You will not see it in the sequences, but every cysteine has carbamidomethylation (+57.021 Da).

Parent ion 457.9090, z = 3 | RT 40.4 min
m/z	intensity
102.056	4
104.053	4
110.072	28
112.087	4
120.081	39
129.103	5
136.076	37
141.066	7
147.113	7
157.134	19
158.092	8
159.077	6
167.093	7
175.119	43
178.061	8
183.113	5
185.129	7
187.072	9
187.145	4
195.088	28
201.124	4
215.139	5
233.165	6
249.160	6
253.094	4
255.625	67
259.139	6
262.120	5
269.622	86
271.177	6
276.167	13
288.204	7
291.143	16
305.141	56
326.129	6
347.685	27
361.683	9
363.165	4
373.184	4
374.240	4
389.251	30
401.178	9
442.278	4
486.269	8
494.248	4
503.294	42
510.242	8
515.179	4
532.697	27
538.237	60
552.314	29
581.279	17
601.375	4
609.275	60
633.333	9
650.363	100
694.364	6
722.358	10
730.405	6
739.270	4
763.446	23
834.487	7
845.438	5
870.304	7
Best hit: DREHAIFNTLR
Reliability: 0.99
Lower-ranked matches: none
PTMs: none; Formula: C59H94N20O18; Error: -0.2 ppm; Intensity explained: 66%; Bond coverage: 8 of 10; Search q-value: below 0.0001; Order not fixed by the main ion series: D1-E3
Labelled peaks: 102.056 E immonium; 110.072 H immonium; 112.087 R-NH3 immonium; 120.081 F immonium; 157.134 int AI-CO; 158.092 y1-NH3; 175.119 y1; 185.129 int AI; 187.145 int TL-CO; 215.139 int TL; 262.120 int FN; 269.622 b4^2; 271.177 y2-NH3; 288.204 y2; 305.141 b5^2; 361.683 b6^2; 363.165 int FNT; 373.184 a3; 389.251 y3; 401.178 b3; 494.248 int REHA; 503.294 y4; 510.242 a4; 538.237 b4; 581.279 a5; 609.275 b5; 633.333 y5-NH3; 650.363 y5; 694.364 a6; 722.358 b6; 763.446 y6; 834.487 y7

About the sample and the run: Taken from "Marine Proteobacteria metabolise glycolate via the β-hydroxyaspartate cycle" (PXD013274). Organism of origin: Paracoccus denitrificans PD1222. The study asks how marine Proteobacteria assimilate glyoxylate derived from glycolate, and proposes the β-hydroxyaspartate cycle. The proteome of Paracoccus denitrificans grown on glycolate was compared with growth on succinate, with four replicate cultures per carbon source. Conditions of this sample: strain: PD1222; material: cells; time: mid-exponential phase; extract: SDS lysate, tryptic peptides (SP3). The protease here was trypsin. The spectra were recorded on Q Exactive.